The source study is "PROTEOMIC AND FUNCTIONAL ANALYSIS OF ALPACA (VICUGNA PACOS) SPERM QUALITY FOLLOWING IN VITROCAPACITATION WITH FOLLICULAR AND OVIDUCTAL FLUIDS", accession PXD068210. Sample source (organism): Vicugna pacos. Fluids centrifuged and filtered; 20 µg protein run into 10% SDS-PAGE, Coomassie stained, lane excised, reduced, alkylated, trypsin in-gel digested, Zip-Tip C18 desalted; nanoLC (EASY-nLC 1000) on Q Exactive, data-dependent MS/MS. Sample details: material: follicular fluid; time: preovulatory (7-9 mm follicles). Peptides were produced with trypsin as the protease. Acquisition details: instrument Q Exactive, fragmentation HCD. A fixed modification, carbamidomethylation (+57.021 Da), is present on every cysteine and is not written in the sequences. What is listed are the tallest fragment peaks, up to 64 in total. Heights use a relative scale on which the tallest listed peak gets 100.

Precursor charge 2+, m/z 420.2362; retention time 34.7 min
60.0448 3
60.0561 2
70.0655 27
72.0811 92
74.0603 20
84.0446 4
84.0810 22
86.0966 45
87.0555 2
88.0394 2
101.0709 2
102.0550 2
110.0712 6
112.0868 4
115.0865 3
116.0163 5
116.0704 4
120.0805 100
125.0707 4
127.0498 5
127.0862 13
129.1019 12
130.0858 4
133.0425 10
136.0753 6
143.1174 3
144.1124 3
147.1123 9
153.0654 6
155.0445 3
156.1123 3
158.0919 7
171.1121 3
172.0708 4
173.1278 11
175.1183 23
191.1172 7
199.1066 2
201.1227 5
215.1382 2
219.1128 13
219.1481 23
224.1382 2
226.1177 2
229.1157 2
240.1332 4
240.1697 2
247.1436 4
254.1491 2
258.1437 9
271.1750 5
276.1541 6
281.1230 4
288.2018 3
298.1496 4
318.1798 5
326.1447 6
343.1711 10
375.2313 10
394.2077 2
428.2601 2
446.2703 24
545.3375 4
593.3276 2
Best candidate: FVAFVEK (prob. 95%)
Elemental formula: C42H62N8O10 | Theoretical neutral mass: 838.4589 Da | Precursor error: -1.2 ppm | Intensity explained: 51% | Cleavages seen: 4 of 6 | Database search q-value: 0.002 | From protein: Albumin (ALB, A0A6I9IHM8) | Taxon: Vicugna pacos | Neutral mass: 838.458 Da
Annotation: 72.0811: immonium V, 84.0446: immonium E-H2O, 84.0810: immonium K-NH3, 102.0550: immonium E, 120.0805: immonium F, 129.1019: y1-H2O, 130.0858: y1-NH3, 143.1174: internal VA-CO, 147.1123: y1, 171.1121: internal VA, 191.1172: internal AF-CO, 201.1227: internal VE-CO, 219.1128: internal AF, 219.1481: a2, 229.1157: internal VE, 247.1436: b2, 258.1437: y2-H2O, 276.1541: y2, 318.1798: b3, 593.3276: y5